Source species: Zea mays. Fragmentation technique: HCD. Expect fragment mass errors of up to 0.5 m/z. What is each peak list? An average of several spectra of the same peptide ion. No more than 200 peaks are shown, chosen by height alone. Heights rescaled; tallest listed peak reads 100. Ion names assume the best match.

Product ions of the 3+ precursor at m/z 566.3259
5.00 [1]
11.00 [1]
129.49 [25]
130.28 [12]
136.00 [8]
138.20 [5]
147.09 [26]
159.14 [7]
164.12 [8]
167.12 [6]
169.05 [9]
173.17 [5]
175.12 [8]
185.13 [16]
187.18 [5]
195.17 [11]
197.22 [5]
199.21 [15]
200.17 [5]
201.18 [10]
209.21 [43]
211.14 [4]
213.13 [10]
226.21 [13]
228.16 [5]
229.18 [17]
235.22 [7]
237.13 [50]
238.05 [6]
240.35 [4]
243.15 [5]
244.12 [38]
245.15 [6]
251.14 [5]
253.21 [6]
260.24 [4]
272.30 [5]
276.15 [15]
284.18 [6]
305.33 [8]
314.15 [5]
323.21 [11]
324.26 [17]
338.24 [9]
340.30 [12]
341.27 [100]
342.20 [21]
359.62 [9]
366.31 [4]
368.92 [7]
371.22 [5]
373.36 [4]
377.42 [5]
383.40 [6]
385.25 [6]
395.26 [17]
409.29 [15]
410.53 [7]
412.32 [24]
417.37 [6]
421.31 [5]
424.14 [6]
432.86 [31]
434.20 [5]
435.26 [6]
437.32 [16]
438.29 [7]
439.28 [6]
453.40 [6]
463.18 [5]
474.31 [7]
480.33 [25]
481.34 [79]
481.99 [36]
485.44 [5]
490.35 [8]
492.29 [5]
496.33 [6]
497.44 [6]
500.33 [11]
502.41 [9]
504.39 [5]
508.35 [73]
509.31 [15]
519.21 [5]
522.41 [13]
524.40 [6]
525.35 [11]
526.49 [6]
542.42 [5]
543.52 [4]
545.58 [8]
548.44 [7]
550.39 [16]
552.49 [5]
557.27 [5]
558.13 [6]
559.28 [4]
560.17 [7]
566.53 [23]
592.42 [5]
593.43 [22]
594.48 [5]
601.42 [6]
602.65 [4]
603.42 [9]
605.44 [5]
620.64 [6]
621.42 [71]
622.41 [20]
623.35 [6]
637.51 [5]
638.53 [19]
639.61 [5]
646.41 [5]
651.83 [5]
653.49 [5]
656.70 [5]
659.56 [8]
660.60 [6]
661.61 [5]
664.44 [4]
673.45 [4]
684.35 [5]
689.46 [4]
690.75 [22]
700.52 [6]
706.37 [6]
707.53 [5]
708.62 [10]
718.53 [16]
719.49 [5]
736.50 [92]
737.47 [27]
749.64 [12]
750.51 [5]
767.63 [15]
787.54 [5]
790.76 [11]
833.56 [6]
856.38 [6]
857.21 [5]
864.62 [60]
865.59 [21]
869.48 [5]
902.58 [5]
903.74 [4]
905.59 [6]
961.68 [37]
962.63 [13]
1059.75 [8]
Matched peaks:
* 341.27 = y3
* 736.50 = b7
* 481.34 = y9^2
* 508.35 = b5
* 621.42 = b6
* 864.62 = y8
* 237.13 = b2
* 209.21 = a2
* 244.12 = y2
* 961.68 = y9
* 432.86 = y8^2
* 737.47 = b7 iso1
* 147.09 = y1
* 480.33 = a5
* 412.32 = y4
* 593.43 = a6
* 865.59 = y8 iso1
* 622.41 = b6 iso1
* 638.53 = y6
* 324.26 = y3-NH3
* 395.26 = b4
* 718.53 = b14-H2O^2 or b7-H2O
* 509.31 = b5 iso1
* 226.21 = y2-H2O
* 962.63 = y9 iso1
* 525.35 = y5
* 338.24 = b3
* 603.42 = b6-H2O
* 490.35 = b5-H2O
* 833.56 = b8
* 639.61 = y6 iso1
Ranked matches:
* HVTGLLDPPELIAPPK: firm, 99%
PTMs: none
Calculated monoisotopic mass: 1695.9560 Da
Explained intensity: 52%
Stretches of unproven order: H1-V2, P9-E10